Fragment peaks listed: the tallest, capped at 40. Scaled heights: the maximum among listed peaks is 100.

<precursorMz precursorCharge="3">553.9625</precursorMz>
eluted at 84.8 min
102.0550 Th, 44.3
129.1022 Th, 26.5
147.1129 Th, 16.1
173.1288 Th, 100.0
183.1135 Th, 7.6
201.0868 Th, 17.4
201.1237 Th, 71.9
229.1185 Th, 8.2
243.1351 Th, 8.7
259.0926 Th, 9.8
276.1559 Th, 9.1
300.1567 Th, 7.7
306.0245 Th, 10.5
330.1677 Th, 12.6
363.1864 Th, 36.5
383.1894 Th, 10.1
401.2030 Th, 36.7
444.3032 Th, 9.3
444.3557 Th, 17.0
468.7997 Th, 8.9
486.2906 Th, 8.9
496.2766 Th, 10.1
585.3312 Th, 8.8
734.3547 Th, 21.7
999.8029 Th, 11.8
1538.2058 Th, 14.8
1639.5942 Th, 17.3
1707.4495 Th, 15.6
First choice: SLEAILAEVEELSEK [almost certain]
Modifications: none | Chemical formula: C72H122N16O28 | Monoisotopic mass: 1658.8614 Da | Bonds covered: 7 of 14 | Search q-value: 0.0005 | Source protein: tRNA-2-methylthio-N(6)-dimethylallyladenosine synthase (miaB, A0A0B7GV77) | Neutral mass: 1658.866 Da | Residues the ladder does not order: S1-L2, I5-V9, E10-L12
Annotation: 147.1129: y1 | 276.1559: y2 | 363.1864: y3 | 734.3547: y6 | 201.1237: b2 | 330.1677: b3 | 401.2030: b4 | 129.1022: y1-18 | 183.1135: b2-18 | 383.1894: b4-18 | 496.2766: b5-18 | 173.1288: a2 | 201.0868: int. EA | 229.1185: int. EV | 243.1351: int. LE | 259.0926: int. EE | 300.1567: int. AEV | 102.0550: imm E

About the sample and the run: The sample: material: cell pellet. Proteins were subjected to digestion with trypsin. Instrument for these spectra: Q Exactive.